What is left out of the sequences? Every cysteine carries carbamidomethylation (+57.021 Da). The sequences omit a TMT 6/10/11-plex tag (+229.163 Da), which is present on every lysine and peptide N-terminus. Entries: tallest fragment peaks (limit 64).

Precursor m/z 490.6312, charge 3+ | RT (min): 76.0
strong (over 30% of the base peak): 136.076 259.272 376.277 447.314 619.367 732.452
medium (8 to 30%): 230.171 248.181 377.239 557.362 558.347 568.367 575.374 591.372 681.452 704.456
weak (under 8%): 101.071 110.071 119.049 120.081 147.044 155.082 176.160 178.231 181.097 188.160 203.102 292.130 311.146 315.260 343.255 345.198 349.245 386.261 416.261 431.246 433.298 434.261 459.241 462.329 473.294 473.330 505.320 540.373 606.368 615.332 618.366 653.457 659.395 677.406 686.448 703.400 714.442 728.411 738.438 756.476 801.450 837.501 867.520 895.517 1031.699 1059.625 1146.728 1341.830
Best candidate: FLELYQAK
How sure: 0.99
Modifications: only the fixed ones | Formula: C65[13C]8H114N12[15N]2O17 | Theoretical neutral mass: 1468.8695 Da | Matched intensity: 70% | Bonds covered: 6 of 7 | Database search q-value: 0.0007 | Taxon: Bacillus subtilis | Measured neutral mass: 1468.872 Da | Residues the ladder does not order: L2-E3
Assigned peaks: 101.071 Imm-Q, 120.081 Imm-F, 136.076 Imm-Y, 230.171 cleaved tag, 292.130 int. YQ, 349.245 a1, 376.277 y1, 377.239 b1, 447.314 y2, 462.329 a2, 557.362 y3-H2O, 558.347 y3-NH3, 575.374 y3, 591.372 a3, 619.367 b3, 704.456 a4, 714.442 b4-H2O, 732.452 b4, 738.438 y4, 867.520 a5, 895.517 b5

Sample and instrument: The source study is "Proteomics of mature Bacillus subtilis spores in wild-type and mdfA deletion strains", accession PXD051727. This sample is of Bacillus subtilis PY79 origin. Digestion enzyme: trypsin. These spectra were measured on Orbitrap Fusion.